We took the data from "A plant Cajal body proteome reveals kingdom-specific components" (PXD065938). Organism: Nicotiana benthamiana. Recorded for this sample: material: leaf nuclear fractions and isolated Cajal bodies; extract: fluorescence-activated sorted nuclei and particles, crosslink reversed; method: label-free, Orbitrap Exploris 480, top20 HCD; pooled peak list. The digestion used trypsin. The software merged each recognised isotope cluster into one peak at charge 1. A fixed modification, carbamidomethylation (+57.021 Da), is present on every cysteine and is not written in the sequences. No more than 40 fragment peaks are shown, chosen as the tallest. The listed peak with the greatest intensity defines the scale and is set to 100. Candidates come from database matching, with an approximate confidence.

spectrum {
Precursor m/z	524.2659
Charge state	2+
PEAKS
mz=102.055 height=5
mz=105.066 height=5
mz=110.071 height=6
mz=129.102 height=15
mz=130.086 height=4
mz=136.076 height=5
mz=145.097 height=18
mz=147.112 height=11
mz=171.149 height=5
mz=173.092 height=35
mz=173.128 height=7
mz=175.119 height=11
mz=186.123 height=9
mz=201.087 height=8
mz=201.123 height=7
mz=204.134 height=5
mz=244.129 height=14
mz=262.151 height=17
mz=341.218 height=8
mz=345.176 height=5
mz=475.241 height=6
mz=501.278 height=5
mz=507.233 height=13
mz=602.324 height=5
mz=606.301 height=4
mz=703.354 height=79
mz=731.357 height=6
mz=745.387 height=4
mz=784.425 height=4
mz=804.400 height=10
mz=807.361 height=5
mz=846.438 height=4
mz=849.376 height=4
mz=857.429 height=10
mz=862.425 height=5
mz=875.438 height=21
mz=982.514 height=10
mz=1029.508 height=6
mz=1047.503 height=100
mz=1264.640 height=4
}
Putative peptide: TAATPVSGGMR
Posterior probability: 99%
Modified residues: none
Elemental formula: C42H74N14O15S
Calculated mass: 1046.5179 Da
Precursor mass error: -0.6 ppm
Share of listed intensity explained: 44%
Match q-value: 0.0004
Labelled peaks: 145.097 is a_2+, 173.092 is b_2+, 175.119 is y_1+, 244.129 is b_3+, 345.176 is b_4+, 507.233 is y_5+, 606.301 is y_6+, 703.354 is y_7+, 804.400 is y_8+, 857.429 is y_9-H2O+, 875.438 is y_9+